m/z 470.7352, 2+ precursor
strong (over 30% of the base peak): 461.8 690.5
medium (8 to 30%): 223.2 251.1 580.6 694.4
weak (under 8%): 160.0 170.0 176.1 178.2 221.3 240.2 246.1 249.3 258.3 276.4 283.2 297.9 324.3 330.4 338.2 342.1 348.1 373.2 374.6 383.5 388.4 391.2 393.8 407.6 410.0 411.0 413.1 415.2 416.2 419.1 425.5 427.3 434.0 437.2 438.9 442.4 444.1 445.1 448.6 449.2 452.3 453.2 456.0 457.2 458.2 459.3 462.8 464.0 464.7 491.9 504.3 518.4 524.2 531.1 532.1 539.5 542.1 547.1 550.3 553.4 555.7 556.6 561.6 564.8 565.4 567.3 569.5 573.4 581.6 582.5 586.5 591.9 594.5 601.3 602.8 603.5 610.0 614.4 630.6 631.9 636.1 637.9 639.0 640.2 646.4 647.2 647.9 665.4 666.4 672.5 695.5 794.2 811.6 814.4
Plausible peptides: {"SYSVLDEK": "99%"}
Chemical formula: C41H65N9O16 | Theoretical neutral mass: 939.4549 Da | Intensity explained: 50% | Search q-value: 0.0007 | Neutral mass: 939.456 Da
Explained peaks: a2 (223.2), b2 (251.1), y2-H2O (258.3), y2 (276.4), b3 (338.2), y3 (391.2), b4 (437.2), parent-H2O(2+) (461.8), y4 (504.3), b5 (550.3), y5 (603.5), b6 (665.4), y6-H2O (672.5), y6 (690.5)

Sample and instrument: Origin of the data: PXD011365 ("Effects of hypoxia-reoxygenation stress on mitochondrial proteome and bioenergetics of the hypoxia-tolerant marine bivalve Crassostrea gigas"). Species sampled: Magallana gigas. Sample conditions: material: gill mitochondria. Digestion enzyme: trypsin. Spectra were acquired by CID fragmentation. MS2 resolution: low (0.5 m/z tolerance).